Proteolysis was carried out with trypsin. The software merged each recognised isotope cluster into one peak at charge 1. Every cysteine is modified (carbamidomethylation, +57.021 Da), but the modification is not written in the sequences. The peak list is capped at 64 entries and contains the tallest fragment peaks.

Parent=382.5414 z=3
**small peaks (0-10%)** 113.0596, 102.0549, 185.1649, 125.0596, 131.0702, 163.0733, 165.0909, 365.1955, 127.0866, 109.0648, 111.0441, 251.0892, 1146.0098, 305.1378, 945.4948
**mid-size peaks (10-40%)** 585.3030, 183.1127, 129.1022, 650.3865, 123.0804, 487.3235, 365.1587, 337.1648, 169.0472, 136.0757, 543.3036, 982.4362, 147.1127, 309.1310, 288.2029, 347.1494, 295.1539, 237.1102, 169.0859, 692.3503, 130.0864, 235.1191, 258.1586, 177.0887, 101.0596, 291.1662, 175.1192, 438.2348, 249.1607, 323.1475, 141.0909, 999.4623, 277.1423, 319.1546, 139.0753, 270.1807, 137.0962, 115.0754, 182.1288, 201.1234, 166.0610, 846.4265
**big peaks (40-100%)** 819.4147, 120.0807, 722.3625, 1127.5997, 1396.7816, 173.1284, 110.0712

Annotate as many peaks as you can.
147.1127 (y1) | 291.1662 (y3) | 438.2348 (y4) | 585.3030 (y5) | 722.3625 (y6) | 819.4147 (y7) | 129.1022 (y1-H2O) | 130.0864 (y1-NH3) | 543.3036 (b5-H2O) | 110.0712 (immonium H) | 120.0807 (immonium F)

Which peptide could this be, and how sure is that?
1. QVVPHFFSGK | 99%

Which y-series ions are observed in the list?
y1, y3, y4, y5, y6 and y7.

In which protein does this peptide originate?
SWI/SNF complex subunit SWI3C (LOC104249123, A0A1U7YP89, Nicotiana sylvestris), residues 196 to 205 (shared; other genes: 2).

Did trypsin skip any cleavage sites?
Count: 0.